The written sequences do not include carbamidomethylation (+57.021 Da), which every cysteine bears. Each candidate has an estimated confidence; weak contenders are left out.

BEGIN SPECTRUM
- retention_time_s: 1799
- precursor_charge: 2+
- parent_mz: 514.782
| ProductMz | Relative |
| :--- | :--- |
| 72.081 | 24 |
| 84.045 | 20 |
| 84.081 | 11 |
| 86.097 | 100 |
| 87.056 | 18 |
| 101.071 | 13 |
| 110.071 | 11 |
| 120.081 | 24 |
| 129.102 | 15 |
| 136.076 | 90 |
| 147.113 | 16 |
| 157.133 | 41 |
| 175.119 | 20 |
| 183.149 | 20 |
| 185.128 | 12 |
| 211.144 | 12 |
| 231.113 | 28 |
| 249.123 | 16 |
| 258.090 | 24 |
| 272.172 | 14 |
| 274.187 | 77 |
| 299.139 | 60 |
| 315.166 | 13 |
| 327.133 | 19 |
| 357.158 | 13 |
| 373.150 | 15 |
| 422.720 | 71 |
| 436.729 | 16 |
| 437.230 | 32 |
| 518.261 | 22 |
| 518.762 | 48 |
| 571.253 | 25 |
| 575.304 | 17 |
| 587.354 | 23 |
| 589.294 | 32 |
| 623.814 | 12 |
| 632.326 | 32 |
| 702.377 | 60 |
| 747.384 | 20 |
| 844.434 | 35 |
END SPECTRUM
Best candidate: ALPCVVDVR
Reliability: near certain, 99%
Modified residues: only the fixed ones
Theoretical neutral mass: 1027.5485 Da
Share of listed intensity explained: 39%
Observed mass: 1027.549 Da
Labelled peaks:
175.119 → y_1
274.187 → y_2
587.354 → y_5
747.384 → y_6
844.434 → y_7
422.720 → y_7(2+)
185.128 → b_2
157.133 → a_2
357.158 → internal PCV
571.253 → internal PCVVD
72.081 → immonium V
86.097 → immonium L/I

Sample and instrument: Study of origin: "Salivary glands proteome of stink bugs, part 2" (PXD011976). Sample origin: Nezara viridula. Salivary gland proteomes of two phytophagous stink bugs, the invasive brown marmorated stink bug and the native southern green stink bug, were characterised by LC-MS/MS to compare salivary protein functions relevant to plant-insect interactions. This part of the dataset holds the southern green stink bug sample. The sample: material: salivary glands; sex and stage: mature female; extract: soluble protein extract, trypsin digest. Protease: trypsin. The instrument was Q Exactive Plus.